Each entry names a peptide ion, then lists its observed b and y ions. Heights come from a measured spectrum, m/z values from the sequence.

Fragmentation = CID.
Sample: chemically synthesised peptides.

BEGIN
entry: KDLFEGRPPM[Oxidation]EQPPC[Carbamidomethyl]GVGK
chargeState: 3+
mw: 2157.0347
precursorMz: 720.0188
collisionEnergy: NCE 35
Peak m/z  Height  label
1015.477  100  y18^2
901.422  49  y16^2
957.964  48  y17^2
763.366  37  y14^2
827.887  37  y15^2
977.961  19  b17^2
714.360  16  y7
656.805  15  y12^2
1006.472  13  b18^2
928.427  9  b16^2
633.324  7  b5
357.213  6  b3
617.308  6  y6
658.819  6  b11^2
846.447  6  b7
244.129  4  b2
504.282  4  b4
690.346  4  b6
899.916  4  b15^2
1316.630  4  b11
357.684  3  y7^2
360.224  3  y4
486.234  3  y9^2
520.255  3  y5
734.855  3  y13^2
771.375  3  b13^2
819.901  3  b14^2
842.419  3  y8
1312.602  3  y12
END

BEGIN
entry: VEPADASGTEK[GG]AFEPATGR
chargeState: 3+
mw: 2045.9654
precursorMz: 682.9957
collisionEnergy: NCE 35
Peak m/z  Height  label
909.934  100  y17^2
501.278  17  y5
229.118  13  b2
773.855  9  b14^2
825.890  9  y15^2
630.321  4  y6
732.857  4  y13^2
768.376  4  y14^2
777.389  4  y7
END

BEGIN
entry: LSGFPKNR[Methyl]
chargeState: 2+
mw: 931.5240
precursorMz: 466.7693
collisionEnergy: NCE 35
Peak m/z  Height  label
528.325  100  y4
410.227  47  y7^2
366.711  39  y6^2
264.666  15  y4^2
732.415  15  y6
338.200  8  y5^2
405.213  8  b4
201.123  7  b2
303.178  6  y2
675.394  6  y5
258.145  5  b3
431.272  4  y3
819.447  4  y7
189.135  3  y1
744.404  2  b7
END

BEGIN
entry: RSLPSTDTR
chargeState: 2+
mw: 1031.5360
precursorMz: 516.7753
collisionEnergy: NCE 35
Peak m/z  Height  label
757.384  100  b7
276.167  71  y2
175.119  4  y1
357.224  4  b3
876.442  4  y8
676.326  3  y6
858.432  3  b8
290.140  2  y5^2
429.719  2  b8^2
642.357  1  b6
789.410  1  y7
END

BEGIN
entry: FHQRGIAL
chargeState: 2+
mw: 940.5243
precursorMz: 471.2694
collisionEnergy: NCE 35
Peak m/z  Height  label
405.722  100  b7^2
657.404  51  y6
285.135  44  b2
370.204  44  b6^2
397.735  37  y7^2
739.400  15  b6
203.139  7  y2
529.346  6  y5
413.193  4  b3
810.437  4  b7
569.294  3  b4
626.316  1  b5
794.463  1  y7
END

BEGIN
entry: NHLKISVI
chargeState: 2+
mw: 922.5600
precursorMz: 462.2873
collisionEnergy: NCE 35
Peak m/z  Height  label
396.740  100  b7^2
405.266  76  y7^2
672.465  20  y6
252.109  16  b2
792.473  13  b7
365.193  12  b3
559.381  7  y5
431.286  4  y4
606.372  4  b5
347.206  3  b6^2
693.404  3  b6
231.170  2  y2
493.288  2  b4
809.524  2  y7
END

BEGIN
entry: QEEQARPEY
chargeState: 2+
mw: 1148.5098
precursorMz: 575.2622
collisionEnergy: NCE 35
Peak m/z  Height  label
408.177  100  y3
564.278  52  y4
484.725  43  b8^2
635.315  42  y5
742.348  29  b6
892.416  20  y7
763.373  17  y6
182.081  12  y1
258.108  12  b2
446.712  12  y7^2
387.151  9  b3
382.190  6  y6^2
839.401  5  b7
311.124  4  y2
515.210  3  b4
586.247  3  b5
968.443  3  b8
1021.458  3  y8
420.204  2  b7^2
END

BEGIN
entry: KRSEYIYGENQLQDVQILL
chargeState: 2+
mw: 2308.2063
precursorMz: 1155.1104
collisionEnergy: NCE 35
Peak m/z  Height  label
1033.021  100  b17^2
1089.563  89  b18^2
976.479  43  b16^2
1126.553  26  b9
1724.824  26  b14
940.489  21  b7
777.425  19  b6
912.450  19  b15^2
862.916  17  b14^2
1481.738  16  b12
1823.892  12  b15
1368.654  11  b11
1609.797  11  b13
664.341  8  b5
941.567  8  y8
1369.732  7  y12
1240.596  6  b10
997.510  5  b8
1069.625  4  y9
805.402  3  b13^2
1532.796  3  y13
486.329  2  y4
501.278  2  b4
585.397  2  y5
741.373  2  b12^2
828.483  2  y7
1183.668  2  y10
1937.985  2  y16
1808.943  1  y15
END

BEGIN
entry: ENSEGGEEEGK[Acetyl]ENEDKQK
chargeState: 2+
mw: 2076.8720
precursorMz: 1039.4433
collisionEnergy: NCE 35
Peak m/z  Height  label
1117.548  100  y9
809.863  90  y14^2
761.379  75  y6
917.901  69  y16^2
1246.591  62  y10
403.266  53  y3
890.421  46  y7
974.922  42  y17^2
1375.634  39  y11
874.384  37  y15^2
966.391  28  b17^2
1188.465  25  b11
518.293  23  y4
1561.698  20  y13
647.336  18  y5
1060.527  16  y8
1317.508  13  b12
1675.620  13  b15
688.320  12  y11^2
559.278  9  y9^2
832.296  9  b8
1618.719  9  y14
961.338  8  b9
623.799  6  y10^2
1431.551  6  b13
1504.676  6  y12
1803.715  5  b16
659.258  4  b12^2
460.167  3  b4
703.253  3  b7
752.842  3  y12^2
780.800  3  b14^2
838.314  3  b15^2
1560.593  3  b14
331.125  2  b3
517.189  2  b5
716.279  2  b13^2
1018.360  2  b10
574.210  1  b6
1931.774  1  b17
END

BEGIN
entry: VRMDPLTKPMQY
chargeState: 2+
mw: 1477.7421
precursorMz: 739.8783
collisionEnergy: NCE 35
Peak m/z  Height  label
502.244  100  b4
941.524  60  b8
977.512  60  y8
538.233  32  y4
712.381  12  b6
813.429  11  b7
649.341  10  b11^2
666.328  10  y5
356.694  9  b6^2
310.140  7  y2
1169.617  6  b10
519.792  4  b9^2
767.376  4  y6
387.217  3  b3
441.180  3  y3
256.177  2  b2
585.312  2  b10^2
471.265  1  b8^2
612.294  1  y10^2
END

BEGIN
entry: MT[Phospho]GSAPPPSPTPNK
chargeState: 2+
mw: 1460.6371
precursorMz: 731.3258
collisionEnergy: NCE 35
Peak m/z  Height  label
934.499  100  y9
722.258  66  b7
528.152  13  b5
837.446  12  y8
1005.536  12  y10
556.309  10  y5
467.753  8  y9^2
358.208  5  y3
457.115  5  b4
740.394  4  y7
906.343  4  b9
1104.443  4  b11
1149.590  4  y12
643.341  3  y6
665.806  3  y13^2
1315.539  3  b13
313.062  2  b2
575.299  2  y12^2
625.205  2  b6
419.227  1  y8^2
459.256  1  y4
503.272  1  y10^2
1003.395  1  b10
1092.568  1  y11
END

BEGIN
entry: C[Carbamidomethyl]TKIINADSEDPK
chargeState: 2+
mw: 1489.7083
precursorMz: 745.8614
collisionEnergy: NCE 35
Peak m/z  Height  label
1247.557  100  b11
244.166  36  y2
988.458  25  y9
1101.542  16  y10
875.374  15  y8
575.267  14  y5
503.265  13  b4
616.349  10  b5
916.456  10  b8
615.322  9  y11^2
1229.637  8  y11
390.181  5  b3
690.294  5  y6
761.331  4  y7
262.086  3  b2
665.846  3  y12^2
730.392  3  b6
801.429  3  b7
359.193  2  y3
488.235  2  y4
672.809  2  b12^2
1132.530  2  b10
502.247  1  b9^2
END